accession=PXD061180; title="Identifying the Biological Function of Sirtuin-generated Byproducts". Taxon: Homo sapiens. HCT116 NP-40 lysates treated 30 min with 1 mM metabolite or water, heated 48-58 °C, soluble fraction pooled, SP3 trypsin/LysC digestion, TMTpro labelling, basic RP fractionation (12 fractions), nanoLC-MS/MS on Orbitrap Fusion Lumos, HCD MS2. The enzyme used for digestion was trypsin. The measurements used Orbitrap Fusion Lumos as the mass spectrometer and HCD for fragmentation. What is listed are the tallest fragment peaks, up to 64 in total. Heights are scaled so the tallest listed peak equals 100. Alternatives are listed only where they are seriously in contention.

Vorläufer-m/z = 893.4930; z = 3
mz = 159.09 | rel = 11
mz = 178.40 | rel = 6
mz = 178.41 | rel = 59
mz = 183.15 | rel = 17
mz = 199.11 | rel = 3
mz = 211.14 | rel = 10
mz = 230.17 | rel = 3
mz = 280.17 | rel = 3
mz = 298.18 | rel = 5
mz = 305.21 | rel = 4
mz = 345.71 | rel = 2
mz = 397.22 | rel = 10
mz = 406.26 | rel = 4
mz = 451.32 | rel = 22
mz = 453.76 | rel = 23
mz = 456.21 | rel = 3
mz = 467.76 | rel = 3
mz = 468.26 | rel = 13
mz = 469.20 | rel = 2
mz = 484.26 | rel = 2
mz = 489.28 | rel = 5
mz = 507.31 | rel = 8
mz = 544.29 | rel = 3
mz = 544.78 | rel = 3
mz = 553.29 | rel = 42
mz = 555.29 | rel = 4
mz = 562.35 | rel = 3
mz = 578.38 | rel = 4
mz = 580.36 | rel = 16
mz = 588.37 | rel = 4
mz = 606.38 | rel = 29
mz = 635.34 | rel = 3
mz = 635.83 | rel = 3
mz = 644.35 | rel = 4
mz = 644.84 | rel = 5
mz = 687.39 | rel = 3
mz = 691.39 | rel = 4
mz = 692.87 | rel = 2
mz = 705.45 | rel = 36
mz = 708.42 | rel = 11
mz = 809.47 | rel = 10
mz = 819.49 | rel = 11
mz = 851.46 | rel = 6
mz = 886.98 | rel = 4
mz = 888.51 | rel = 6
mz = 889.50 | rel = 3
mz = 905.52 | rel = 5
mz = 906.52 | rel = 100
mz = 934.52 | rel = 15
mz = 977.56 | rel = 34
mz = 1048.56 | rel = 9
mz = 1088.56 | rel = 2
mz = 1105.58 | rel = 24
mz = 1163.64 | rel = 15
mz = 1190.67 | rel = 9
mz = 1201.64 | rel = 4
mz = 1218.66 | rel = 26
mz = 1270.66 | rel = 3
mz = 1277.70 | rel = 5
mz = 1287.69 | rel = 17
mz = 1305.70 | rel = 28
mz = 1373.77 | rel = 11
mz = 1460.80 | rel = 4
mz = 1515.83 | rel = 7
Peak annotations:
451.32  y1 +K(tmtpro)
580.36  y2 +E
708.42  y3 +Q
809.47  y4 +T
906.52  y5 +P
453.76  y5^2
977.56  y6 +A
489.28  y6^2
1163.64  y7 +W
1373.77  y9 +PI
687.39  y9^2
1460.80  y10 +S
406.26  b1 +(tmtpro)-T
507.31  b2 +T
606.38  b3 +V
705.45  b4 +V
819.49  b5 +N
934.52  b6 +D
1048.56  b7 +N
1105.58  b8 +G
1218.66  b9 +L
1305.70  b10 +S
1515.83  b12 +PI
562.35  y2-H2O
691.39  y3-NH3
345.71  y3-H2O^2
888.51  y5-H2O
889.50  y5-NH3
588.37  b3-H2O
1088.56  b8-NH3
1201.64  b9-NH3
1287.69  b10-H2O
578.38  a3
1190.67  a9
1277.70  a10
183.15  int. PI-CO
199.11  int. PT
211.14  int. PI
280.17  int. LSP-H2O
298.18  int. LSP
397.22  int. PIW
456.21  int. PTQE
468.26  int. PIWA
484.26  int. SPIW
159.09  immonium W
305.21  cleaved tag
Proposed sequence: (tmtpro)-TTVVNDNGLSPIWAPTQEK(tmtpro)
P(correct): 0.99
Other contenders: nothing close
Precursor error: -0.0 ppm | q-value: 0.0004 | Protein match: 1-phosphatidylinositol 4,5-bisphosphate phosphodiesterase gamma-2 (PLCG2, P16885) | Species: Homo sapiens | Order not shown by the fragments: P11-I12